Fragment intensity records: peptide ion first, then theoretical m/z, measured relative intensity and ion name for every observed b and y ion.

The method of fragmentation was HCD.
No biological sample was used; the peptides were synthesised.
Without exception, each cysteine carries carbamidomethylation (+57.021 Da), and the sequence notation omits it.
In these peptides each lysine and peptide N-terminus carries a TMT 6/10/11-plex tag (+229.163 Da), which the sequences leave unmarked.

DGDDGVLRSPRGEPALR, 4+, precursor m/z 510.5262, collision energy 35
- peak 175.1190 / 190 y1
- peak 228.6501 / 50 y4^2
- peak 288.2030 / 10 y2
- peak 345.1971 / 50 b1
- peak 359.2401 / 30 y3
- peak 402.2186 / 20 b2
- peak 417.9142 / 10 y11^3
- peak 448.2591 / 40 y8^2
- peak 456.2929 / 260 y4
- peak 466.5827 / 60 b11^3
- peak 469.9442 / 999 y13^3
- peak 485.5898 / 10 b12^3
- peak 491.7751 / 90 y9^2
- peak 508.2865 / 440 y14^3
- peak 517.2455 / 290 b3
- peak 528.6040 / 200 b13^3
- peak 529.2774 / 80 b8^2
- peak 560.9550 / 20 b14^3
- peak 565.6359 / 110 y16^3
- peak 572.7935 / 20 b9^2
- peak 584.6340 / 130 b15^3
- peak 622.3287 / 90 b16^3
- peak 626.3677 / 10 y11^2
- peak 632.2725 / 300 b4
- peak 642.3569 / 50 y6
- peak 689.2939 / 150 b5
- peak 788.3624 / 30 b6

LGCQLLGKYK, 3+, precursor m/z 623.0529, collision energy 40
- peak 343.2543 / 709 b1
- peak 376.2757 / 799 y1
- peak 400.2757 / 330 b2
- peak 448.8021 / 120 y3^2
- peak 477.3128 / 430 y4^2
- peak 533.8549 / 340 y5^2
- peak 539.3391 / 859 y2
- peak 560.3064 / 470 b3
- peak 590.3969 / 220 y6^2
- peak 654.4262 / 170 y7^2
- peak 664.9099 / 310 b8^2
- peak 688.3650 / 999 b4
- peak 734.4415 / 210 y8^2
- peak 746.4415 / 140 b9^2
- peak 762.9523 / 829 y9^2
- peak 801.4490 / 809 b5
- peak 896.5970 / 150 y3
- peak 914.5331 / 500 b6
- peak 953.6184 / 929 y4
- peak 971.5546 / 210 b7
- peak 1066.7025 / 490 y5
- peak 1179.7865 / 200 y6
- peak 1307.8451 / 60 y7
- peak 1524.8972 / 40 y9

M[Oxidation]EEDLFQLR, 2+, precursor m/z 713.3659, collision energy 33
- peak 175.1190 / 819 y1
- peak 288.2030 / 150 y2
- peak 416.2616 / 60 y3
- peak 676.4141 / 999 y5
- peak 750.3177 / 270 b4
- peak 791.4410 / 140 y6
- peak 863.4018 / 180 b5
- peak 920.4836 / 150 y7
- peak 1010.4702 / 90 b6
- peak 1049.5262 / 140 y8
- peak 1138.5288 / 70 b7

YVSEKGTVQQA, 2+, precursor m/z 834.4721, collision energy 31
- peak 218.1135 / 90 y2
- peak 346.1721 / 60 y3
- peak 393.2336 / 280 b1
- peak 492.3019 / 210 b2
- peak 533.3209 / 150 b5^2
- peak 561.8316 / 80 b6^2
- peak 579.3340 / 60 b3
- peak 612.3555 / 370 b7^2
- peak 661.8896 / 500 b8^2
- peak 708.3766 / 140 b4
- peak 725.9189 / 999 b9^2
- peak 789.9482 / 809 b10^2
- peak 960.5676 / 140 y7
- peak 1089.6101 / 50 y8
- peak 1176.6422 / 190 y9
- peak 1223.7036 / 80 b7
- peak 1275.7106 / 130 y10
- peak 1322.7720 / 130 b8
- peak 1450.8306 / 40 b9

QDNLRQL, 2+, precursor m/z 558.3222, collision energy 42
- peak 132.1019 / 80 y1
- peak 260.1605 / 50 y2
- peak 358.2288 / 330 b1
- peak 416.2616 / 160 y3
- peak 428.7455 / 480 b5^2
- peak 473.2557 / 849 b2
- peak 492.7748 / 90 b6^2
- peak 529.3456 / 110 y4
- peak 587.2986 / 999 b3
- peak 643.3886 / 639 y5
- peak 700.3827 / 480 b4
- peak 758.4155 / 210 y6

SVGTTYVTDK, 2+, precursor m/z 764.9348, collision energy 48
- peak 317.2022 / 999 b1
- peak 376.2757 / 549 y1
- peak 416.2707 / 290 b2
- peak 473.2921 / 240 b3
- peak 491.3027 / 110 y2
- peak 574.3398 / 250 b4
- peak 592.3503 / 110 y3
- peak 675.3875 / 140 b5
- peak 838.4508 / 50 b6

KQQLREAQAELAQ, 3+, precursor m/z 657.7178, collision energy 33
- peak 147.0764 / 619 y1
- peak 218.1135 / 370 y2
- peak 294.2177 / 20 b1^2
- peak 331.1976 / 30 y3
- peak 478.8183 / 10 b4^2
- peak 587.4281 / 40 b1
- peak 621.3901 / 20 b6^2
- peak 656.9087 / 40 b7^2
- peak 720.9380 / 100 b8^2
- peak 756.4565 / 110 b9^2
- peak 820.9778 / 999 b10^2
- peak 877.5199 / 420 b11^2
- peak 913.0385 / 260 b12^2

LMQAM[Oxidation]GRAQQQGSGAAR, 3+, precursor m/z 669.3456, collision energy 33
- peak 175.1190 / 999 y1
- peak 246.1561 / 90 y2
- peak 317.1932 / 50 y3
- peak 343.2543 / 519 b1
- peak 374.2146 / 160 y4
- peak 461.2467 / 100 y5
- peak 474.2948 / 430 b2
- peak 517.2778 / 20 b7^2
- peak 518.2681 / 400 y6
- peak 565.2947 / 70 y11^2
- peak 593.8054 / 410 y12^2
- peak 602.3533 / 480 b3
- peak 616.8257 / 50 b9^2
- peak 646.3267 / 290 y7
- peak 673.3904 / 430 b4
- peak 680.8550 / 50 b10^2
- peak 744.8843 / 30 b11^2
- peak 773.3950 / 20 b12^2
- peak 774.3853 / 290 y8
- peak 820.4258 / 50 b5
- peak 832.3912 / 60 y16^2
- peak 845.4218 / 80 b14^2
- peak 877.4473 / 40 b6
- peak 880.9403 / 40 b15^2
- peak 902.4438 / 220 y9
- peak 916.4589 / 30 b16^2
- peak 973.4810 / 350 y10

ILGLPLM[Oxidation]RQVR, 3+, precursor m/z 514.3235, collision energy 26
- peak 175.1190 / 589 y1
- peak 343.2543 / 180 b1
- peak 402.2459 / 100 y3
- peak 456.3383 / 60 b2
- peak 458.2633 / 60 y7^2
- peak 513.3598 / 400 b3
- peak 543.3160 / 90 y9^2
- peak 570.3622 / 90 b8^2
- peak 599.8581 / 290 y10^2
- peak 626.4438 / 999 b4
- peak 634.3915 / 130 b9^2
- peak 683.9257 / 659 b10^2
- peak 836.5807 / 50 b6

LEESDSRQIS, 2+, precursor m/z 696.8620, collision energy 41
- peak 343.2543 / 240 b1
- peak 472.2969 / 220 b2
- peak 503.2936 / 100 y4
- peak 523.7694 / 260 b7^2
- peak 590.3256 / 999 y5
- peak 601.3395 / 210 b3
- peak 688.3715 / 180 b4
- peak 803.3984 / 919 b5
- peak 890.4305 / 190 b6
- peak 1050.4698 / 130 y9